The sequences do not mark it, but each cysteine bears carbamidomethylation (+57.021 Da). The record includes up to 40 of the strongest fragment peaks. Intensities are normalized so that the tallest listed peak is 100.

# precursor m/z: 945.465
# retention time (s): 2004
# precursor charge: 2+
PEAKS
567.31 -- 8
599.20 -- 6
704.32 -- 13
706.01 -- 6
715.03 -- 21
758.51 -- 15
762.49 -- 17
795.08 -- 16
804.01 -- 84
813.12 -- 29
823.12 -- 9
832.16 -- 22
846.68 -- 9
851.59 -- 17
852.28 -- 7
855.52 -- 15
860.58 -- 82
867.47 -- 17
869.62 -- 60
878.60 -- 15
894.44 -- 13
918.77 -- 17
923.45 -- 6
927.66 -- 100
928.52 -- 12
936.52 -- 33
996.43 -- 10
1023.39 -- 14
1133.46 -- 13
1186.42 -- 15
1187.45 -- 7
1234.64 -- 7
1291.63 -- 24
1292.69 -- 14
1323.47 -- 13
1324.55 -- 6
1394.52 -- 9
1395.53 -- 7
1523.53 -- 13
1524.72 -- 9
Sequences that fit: {"LNFSHGTHEYHAETIK(+6.02)": "99%"}
Elemental formula: C78[13C]6H122N24O26
Cleavages seen: 13 of 15
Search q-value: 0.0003
Taxon: Mus musculus
Observed mass: 1888.915 Da
Residues whose order the peaks leave open: L1-N2, T14-I15
Annotation: 567.31 -> y5, 704.32 -> y6, 867.47 -> y7, 996.43 -> y8, 1133.46 -> y9, 1234.64 -> y10, 1291.63 -> y11, 715.03 -> y12(2+), 758.51 -> y13(2+), 832.16 -> y14(2+), 599.20 -> b5, 894.44 -> b8, 1023.39 -> b9, 1186.42 -> b10, 1323.47 -> b11, 1394.52 -> b12, 1523.53 -> b13, 762.49 -> b13(2+), 869.62 -> b15(2+), 706.01 -> y12-H2O(2+), 804.01 -> b14-H2O(2+), 936.52 -> precursor-H2O(2+), 1187.45 -> b10 13C, 1292.69 -> y11 13C, 1324.55 -> b11 13C, 1395.53 -> b12 13C, 1524.72 -> b13 13C

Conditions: The analysed material came from Mus musculus. TtT/GF cells SILAC-labelled (light Arg/Lys vs 13C6 Arg/Lys); vehicle (light) mixed with TGFβ or SB431542 (heavy) samples; proteins fractionated into about 24 fractions; LC-MS/MS on LTQ Orbitrap. Experimental condition: strain: TtT/GF; material: cultured cells; silac mix: vehicle (light) and TGFβ (heavy); fraction: fraction 14. Enzyme used for proteolysis: trypsin. The peptides were measured on LTQ Orbitrap. Low-resolution MS/MS; allow 0.5 m/z on fragment masses.